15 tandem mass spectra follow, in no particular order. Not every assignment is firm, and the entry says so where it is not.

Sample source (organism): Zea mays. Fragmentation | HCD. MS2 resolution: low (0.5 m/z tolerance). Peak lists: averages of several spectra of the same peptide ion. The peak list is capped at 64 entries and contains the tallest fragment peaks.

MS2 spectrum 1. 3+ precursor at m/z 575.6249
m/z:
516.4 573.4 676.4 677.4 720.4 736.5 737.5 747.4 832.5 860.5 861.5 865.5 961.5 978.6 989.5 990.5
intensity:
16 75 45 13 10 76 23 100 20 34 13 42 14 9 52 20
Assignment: RFDAEGALEYGIIDR
Match confidence: 0.90
Formula: C76H117N21O25
Order not shown by the fragments: R1-G6, I12-R15
Peaks accounted for:
516.4 y4
573.4 y5
676.4 b6
677.4 b6 iso1
736.5 y6
737.5 y6 iso1
747.4 b7
832.5 a8
860.5 b8
861.5 b8 iso1
865.5 y7
961.5 a9 or y8-NH3
978.6 y8
989.5 b9
990.5 b9 iso1

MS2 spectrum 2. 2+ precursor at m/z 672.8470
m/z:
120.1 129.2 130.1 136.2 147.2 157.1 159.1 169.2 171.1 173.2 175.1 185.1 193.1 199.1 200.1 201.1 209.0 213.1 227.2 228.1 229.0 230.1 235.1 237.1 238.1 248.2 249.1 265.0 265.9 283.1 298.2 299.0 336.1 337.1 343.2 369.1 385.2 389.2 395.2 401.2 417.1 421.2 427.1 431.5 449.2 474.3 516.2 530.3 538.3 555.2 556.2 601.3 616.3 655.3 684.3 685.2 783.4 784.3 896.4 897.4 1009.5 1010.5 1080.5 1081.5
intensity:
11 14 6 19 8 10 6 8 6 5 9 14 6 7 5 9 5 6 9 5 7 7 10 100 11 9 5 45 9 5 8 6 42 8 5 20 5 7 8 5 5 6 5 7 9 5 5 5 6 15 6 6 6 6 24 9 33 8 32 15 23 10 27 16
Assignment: TYALLVEC(+57.02)FTK
Match confidence: 0.99
Formula: C62H97N13O18S
Order not shown by the fragments: T1-Y2
Peaks accounted for:
120.1 imm. F
136.2 imm. Y
147.2 y1
237.1 a2
248.2 y2
265.0 b2
336.1 b3
395.2 y3
421.2 a4
449.2 b4
538.3 y4-NH3
555.2 y4
556.2 y4 iso1
684.3 y5
685.2 y5 iso1
783.4 y6
784.3 y6 iso1
896.4 y7
897.4 y7 iso1
1009.5 y8
1010.5 y8 iso1
1080.5 y9
1081.5 y9 iso1

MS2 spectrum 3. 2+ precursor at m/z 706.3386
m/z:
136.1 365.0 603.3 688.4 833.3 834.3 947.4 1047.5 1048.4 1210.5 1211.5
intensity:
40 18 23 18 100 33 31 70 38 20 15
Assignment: SNYTIETVEAER
Match confidence: 0.90
Formula: C59H94N16O24
Order not shown by the fragments: S1-N2, T4-I5, E6-T7, V8-R12
Peaks accounted for:
136.1 imm. Y
365.0 b3
603.3 y5
833.3 y7
834.3 y7 iso1
1047.5 y9
1048.4 y9 iso1
1210.5 y10
1211.5 y10 iso1

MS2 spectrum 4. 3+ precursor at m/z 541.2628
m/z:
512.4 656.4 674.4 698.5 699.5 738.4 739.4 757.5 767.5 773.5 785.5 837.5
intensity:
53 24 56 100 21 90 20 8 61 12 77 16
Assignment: RIELADSVEEM(+15.99)GEK
Match confidence: 0.90
Formula: C66H112N18O27S
Order not shown by the fragments: R1-L4, A5-D6, E9-K14
Peaks accounted for:
512.4 b4
698.5 b6
699.5 b6 iso1
738.4 y6
739.4 y6 iso1
757.5 a7
767.5 b7-H2O
785.5 b7
837.5 y7

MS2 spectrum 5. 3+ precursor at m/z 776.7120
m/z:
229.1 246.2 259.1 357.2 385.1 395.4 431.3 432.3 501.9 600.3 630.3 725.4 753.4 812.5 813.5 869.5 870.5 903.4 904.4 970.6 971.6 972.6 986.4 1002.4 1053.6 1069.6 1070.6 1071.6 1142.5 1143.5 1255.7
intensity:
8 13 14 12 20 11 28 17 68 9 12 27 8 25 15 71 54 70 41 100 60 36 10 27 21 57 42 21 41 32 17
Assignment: SGGGGSSGGGGANVASVVTGSFFNGIK
Match confidence: 0.90
Formula: C98H154N30O36
Order not shown by the fragments: S1-G4, G5-A12, S16-V17, N24-K27
Peaks accounted for:
259.1 b4
385.1 b6-H2O
395.4 b12++
431.3 y4
501.9 b14++
630.3 b17++
725.4 y6
812.5 y7
813.5 y7 iso1
869.5 y8
903.4 b13
904.4 b13 iso1
970.6 y9
971.6 y9 iso1
1002.4 b14
1069.6 y10
1070.6 y10 iso1
1142.5 b16-H2O
1143.5 b16-H2O iso1
1255.7 y12

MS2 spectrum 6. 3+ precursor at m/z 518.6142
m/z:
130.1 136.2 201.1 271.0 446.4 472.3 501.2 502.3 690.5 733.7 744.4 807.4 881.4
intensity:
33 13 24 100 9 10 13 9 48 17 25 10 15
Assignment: SSDGVLNHVNALLSK
Match confidence: 0.90
Formula: C66H112N20O23
Order not shown by the fragments: D3-N7, V9-K15
Peaks accounted for:
130.1 y1-NH3
446.4 b9-H2O++ or b5
690.5 y13++
733.7 y14++
744.4 y7
881.4 y8

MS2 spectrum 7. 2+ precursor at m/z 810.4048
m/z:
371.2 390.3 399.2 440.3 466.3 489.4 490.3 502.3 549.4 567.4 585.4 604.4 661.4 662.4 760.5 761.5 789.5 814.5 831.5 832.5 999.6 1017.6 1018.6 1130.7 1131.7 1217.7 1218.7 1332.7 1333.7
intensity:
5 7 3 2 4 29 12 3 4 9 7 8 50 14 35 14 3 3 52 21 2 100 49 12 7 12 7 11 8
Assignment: TSVDSIWAVGDVTNR
Match confidence: 0.99
Formula: C69H110N20O25
Order not shown by the fragments: T1-V3, T13-R15
Peaks accounted for:
390.3 y3
489.4 y4
490.3 b5
585.4 b6-H2O
604.4 y5
661.4 y6
662.4 y6 iso1
760.5 y7
761.5 y7 iso1
789.5 b7
814.5 y8-NH3
831.5 y8
832.5 y8 iso1
999.6 y9-H2O
1017.6 y9
1018.6 y9 iso1
1130.7 y10
1217.7 y11
1218.7 y11 iso1
1332.7 y12
1333.7 y12 iso1

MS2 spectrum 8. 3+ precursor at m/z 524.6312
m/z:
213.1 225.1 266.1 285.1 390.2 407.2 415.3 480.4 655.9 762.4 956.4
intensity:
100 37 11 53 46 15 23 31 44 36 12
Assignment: VLFPGLLANVASGGEK
Match confidence: 0.60
Peaks accounted for:
213.1 b2
390.2 y4

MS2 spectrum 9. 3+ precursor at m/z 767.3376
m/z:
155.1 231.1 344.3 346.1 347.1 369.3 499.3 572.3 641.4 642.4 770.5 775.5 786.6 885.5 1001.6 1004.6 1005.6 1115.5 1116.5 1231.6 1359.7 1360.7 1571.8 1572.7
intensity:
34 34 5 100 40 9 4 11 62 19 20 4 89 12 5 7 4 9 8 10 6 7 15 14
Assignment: VMIQAADPDEDDDDEPGRPSK
Match confidence: 0.90
Formula: C93H146N26O40S
Order not shown by the fragments: V1-M2, Q4-D7, P8-D9, E10-D11, P16-K21
Peaks accounted for:
231.1 b2
344.3 b3
641.4 y6
642.4 y6 iso1
770.5 y7
786.6 y14++
885.5 y8
1115.5 y10
1359.7 y12
1571.8 y14
1572.7 y14 iso1

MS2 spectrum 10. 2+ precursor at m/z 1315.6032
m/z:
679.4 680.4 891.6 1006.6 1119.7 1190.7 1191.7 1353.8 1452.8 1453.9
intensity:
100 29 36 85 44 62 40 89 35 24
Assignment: VDDAEFEENEVYAIDIVTSTGEGK
Match confidence: 0.90
Formula: C113H172N26O46
Order not shown by the fragments: V1-E10, I16-V17, T18-K24
Peaks accounted for:
679.4 y7
680.4 y7 iso1
891.6 y9
1006.6 y10
1119.7 y11
1190.7 y12
1191.7 y12 iso1
1353.8 y13
1452.8 y14
1453.9 y14 iso1

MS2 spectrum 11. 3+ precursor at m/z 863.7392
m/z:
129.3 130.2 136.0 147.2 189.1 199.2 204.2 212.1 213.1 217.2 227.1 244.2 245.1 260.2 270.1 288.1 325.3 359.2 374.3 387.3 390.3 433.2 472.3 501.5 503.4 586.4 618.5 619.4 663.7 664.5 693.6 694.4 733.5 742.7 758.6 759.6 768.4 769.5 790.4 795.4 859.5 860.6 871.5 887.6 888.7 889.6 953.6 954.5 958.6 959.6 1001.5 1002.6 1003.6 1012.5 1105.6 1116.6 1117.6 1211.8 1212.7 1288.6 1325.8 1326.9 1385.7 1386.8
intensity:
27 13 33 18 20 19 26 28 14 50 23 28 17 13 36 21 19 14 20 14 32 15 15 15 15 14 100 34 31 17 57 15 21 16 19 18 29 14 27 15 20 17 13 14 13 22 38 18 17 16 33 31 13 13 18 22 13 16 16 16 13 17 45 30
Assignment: SEVPEYLTGEVPGDYGYDPFGLGK
Match confidence: 0.90
Formula: C119H169N25O40
Order not shown by the fragments: S1-E2, V3-E10, G13-D14, G16-Y17, P19-F20, G21-L22
Peaks accounted for:
136.0 imm. Y
147.2 y1
189.1 a2
199.2 b2-H2O
204.2 y2
217.2 b2
374.3 y4
503.4 y5-H2O
618.5 y6
619.4 y6 iso1
693.6 y13++
733.5 y7
790.4 a7
953.6 y9
954.5 y9 iso1
958.6 b9-H2O
1105.6 b10
1116.6 y10
1117.6 y10 iso1
1288.6 y12
1385.7 y13
1386.8 y13 iso1

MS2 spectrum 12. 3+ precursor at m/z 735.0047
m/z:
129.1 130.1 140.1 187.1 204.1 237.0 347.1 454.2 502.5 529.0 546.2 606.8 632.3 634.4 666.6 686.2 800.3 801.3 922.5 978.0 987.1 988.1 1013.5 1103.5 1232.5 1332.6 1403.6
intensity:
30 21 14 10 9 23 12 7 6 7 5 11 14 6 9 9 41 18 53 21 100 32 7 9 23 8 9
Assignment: TEEGEDKREEEAPAVDAAEK
Match confidence: 0.90
Formula: C89H143N25O40
Order not shown by the fragments: T1-E2, G4-E5, D6-E11, P13-A14, V15-A17, A18-K20
Peaks accounted for:
129.1 y1-H2O
347.1 y3
546.2 b5
632.3 y6
666.6 b11++
686.2 y7-NH3 or b19+++
800.3 y8
801.3 y8 iso1
922.5 y17++
978.0 y18-H2O++
987.1 y18++
1332.6 b11
1403.6 b12

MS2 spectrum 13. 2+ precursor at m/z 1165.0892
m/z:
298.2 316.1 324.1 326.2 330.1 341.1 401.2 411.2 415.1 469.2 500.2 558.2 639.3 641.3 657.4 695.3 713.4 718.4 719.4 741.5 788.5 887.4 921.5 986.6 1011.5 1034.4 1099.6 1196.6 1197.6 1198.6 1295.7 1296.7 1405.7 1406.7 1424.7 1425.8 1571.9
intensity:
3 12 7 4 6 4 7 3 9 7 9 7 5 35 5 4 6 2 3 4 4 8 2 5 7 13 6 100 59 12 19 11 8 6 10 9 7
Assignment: VADELETFEVPDFPVPALANR
Match confidence: 0.90
Formula: C106H161N25O34
Order not shown by the fragments: V1-E4, L5-E6, D12-V15, P16-R21
Peaks accounted for:
415.1 b4
500.2 a5
641.3 y6
657.4 b6
887.4 b8-H2O
1034.4 b9
1099.6 y10
1196.6 y11
1197.6 y11 iso1
1295.7 y12
1296.7 y12 iso1
1424.7 y13
1425.8 y13 iso1
1571.9 y14

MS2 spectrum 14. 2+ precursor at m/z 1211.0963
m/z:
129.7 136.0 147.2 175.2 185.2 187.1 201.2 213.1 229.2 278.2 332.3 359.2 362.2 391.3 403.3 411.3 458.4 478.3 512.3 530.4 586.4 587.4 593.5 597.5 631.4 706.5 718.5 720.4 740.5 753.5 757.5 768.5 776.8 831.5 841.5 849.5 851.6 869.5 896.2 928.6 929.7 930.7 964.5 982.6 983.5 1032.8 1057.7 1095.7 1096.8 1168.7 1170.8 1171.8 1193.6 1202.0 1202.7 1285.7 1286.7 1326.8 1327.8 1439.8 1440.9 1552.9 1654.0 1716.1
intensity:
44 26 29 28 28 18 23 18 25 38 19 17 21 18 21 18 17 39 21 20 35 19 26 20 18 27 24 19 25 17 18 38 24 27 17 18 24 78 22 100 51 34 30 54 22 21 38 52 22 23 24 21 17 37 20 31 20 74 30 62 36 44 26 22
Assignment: VEESGEHTILGTGELYLDSIMK
Match confidence: 0.99
Formula: C105H169N25O38S
Order not shown by the fragments: V1-E2, S4-E6, G11-T12, G13-L15
Peaks accounted for:
147.2 y1
201.2 a2
229.2 b2
278.2 y2
391.3 y3
478.3 y4
593.5 y5
631.4 b6
706.5 y6
720.4 y13++ or b14++
740.5 a7
768.5 b7
841.5 a8
851.6 y7-H2O or b8-H2O
869.5 y7
896.2 y16++
964.5 b9-H2O
982.6 y8 or b9
1032.8 y19++
1095.7 b10
1096.8 b10 iso1
1168.7 y10
1202.0 precursor-H2O++
1326.8 y12
1327.8 y12 iso1
1439.8 y13 or b14
1552.9 y14
1654.0 y15

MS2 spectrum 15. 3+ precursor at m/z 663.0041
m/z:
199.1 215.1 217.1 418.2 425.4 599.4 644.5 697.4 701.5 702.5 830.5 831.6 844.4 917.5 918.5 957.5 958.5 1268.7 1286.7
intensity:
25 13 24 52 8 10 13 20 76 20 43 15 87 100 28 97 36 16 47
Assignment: SASKPEDEILSEILGGGER
Match confidence: 0.90
Formula: C83H139N23O33
Order not shown by the fragments: S1-E8, I13-G15, G16-R19
Peaks accounted for:
418.2 y4
697.4 b7-H2O
701.5 y7
702.5 y7 iso1
830.5 y8
831.6 y8 iso1
844.4 b8
917.5 y9
918.5 y9 iso1
957.5 b9
958.5 b9 iso1
1268.7 b12-H2O
1286.7 b12